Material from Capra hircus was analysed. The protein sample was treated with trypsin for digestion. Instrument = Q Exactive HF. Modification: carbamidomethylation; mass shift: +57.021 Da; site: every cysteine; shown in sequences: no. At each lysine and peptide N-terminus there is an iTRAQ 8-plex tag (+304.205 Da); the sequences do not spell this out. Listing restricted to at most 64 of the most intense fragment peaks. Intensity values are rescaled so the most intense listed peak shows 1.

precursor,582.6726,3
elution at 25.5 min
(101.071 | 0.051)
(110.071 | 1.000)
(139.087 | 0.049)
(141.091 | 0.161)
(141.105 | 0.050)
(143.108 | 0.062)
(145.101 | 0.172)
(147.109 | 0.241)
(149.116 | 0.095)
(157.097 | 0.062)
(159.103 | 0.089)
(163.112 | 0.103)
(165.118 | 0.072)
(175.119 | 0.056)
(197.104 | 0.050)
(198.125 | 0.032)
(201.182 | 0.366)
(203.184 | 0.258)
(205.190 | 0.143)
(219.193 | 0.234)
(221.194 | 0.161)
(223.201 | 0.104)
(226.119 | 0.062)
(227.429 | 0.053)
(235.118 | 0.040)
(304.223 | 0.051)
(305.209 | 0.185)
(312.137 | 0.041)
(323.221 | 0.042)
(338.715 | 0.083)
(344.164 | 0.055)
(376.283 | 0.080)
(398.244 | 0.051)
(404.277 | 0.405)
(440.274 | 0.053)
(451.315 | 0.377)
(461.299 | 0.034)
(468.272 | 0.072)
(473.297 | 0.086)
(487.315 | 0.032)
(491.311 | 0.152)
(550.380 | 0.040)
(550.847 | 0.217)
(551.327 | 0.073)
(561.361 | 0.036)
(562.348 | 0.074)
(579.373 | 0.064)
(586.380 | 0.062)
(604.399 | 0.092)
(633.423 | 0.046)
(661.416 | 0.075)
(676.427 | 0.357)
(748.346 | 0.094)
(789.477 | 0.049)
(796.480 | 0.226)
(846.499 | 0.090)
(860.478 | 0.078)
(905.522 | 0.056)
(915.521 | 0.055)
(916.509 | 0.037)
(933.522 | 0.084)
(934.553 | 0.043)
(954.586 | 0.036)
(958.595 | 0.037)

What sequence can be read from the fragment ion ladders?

The precursor sits at m/z 582.6726 with charge 3+, so the neutral mass is 1744.996 Da.

The y series goes from the C-terminus, and its starting value is water plus a proton (19.018):
y1 451.315: +432.297 = K(+304.21)
y2 579.373: +128.058 = Q
y3 676.427: +97.054 = P
Interval from the last y ion to the full peptide (MH+): 1069.58 = an open gap

Take a proton (1.007) as the start and read the b series from the N-terminus:
b1 404.277: +403.270 = V with the terminal +304.21
b2 491.311: +87.034 = S
b3 604.399: +113.088 = L/I
b4 661.416: +57.017 = G
b5 789.477: +128.061 = Q
b6 846.499: +57.022 = G
b7 933.522: +87.023 = S

Given the precursor mass, the b ion at 933.522 and the y ion at 676.427 break bonds that are 137.06 apart: H

matched_peptide = VSIGQGSHPQK; calculated_mass = 1745.005 Da. These steps cannot tell L from I.

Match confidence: very high
Ions assigned:
451.315 → y1+ +K
579.373 → y2+ +Q
676.427 → y3+ +P
338.715 → y3++
404.277 → b1+ +V
491.311 → b2+ +S
604.399 → b3+ +I
661.416 → b4+ +G
789.477 → b5+ +Q
846.499 → b6+ +G
933.522 → b7+ +S
561.361 → y2-H2O+
562.348 → y2-NH3+
473.297 → b2-H2O+
586.380 → b3-H2O+
915.521 → b7-H2O+
916.509 → b7-NH3+
376.283 → a1+
633.423 → a4+
198.125 → int. PQ-CO
226.119 → int. PQ
235.118 → int. HP
101.071 → imm(Q)
110.071 → imm(H)
305.209 → tag ion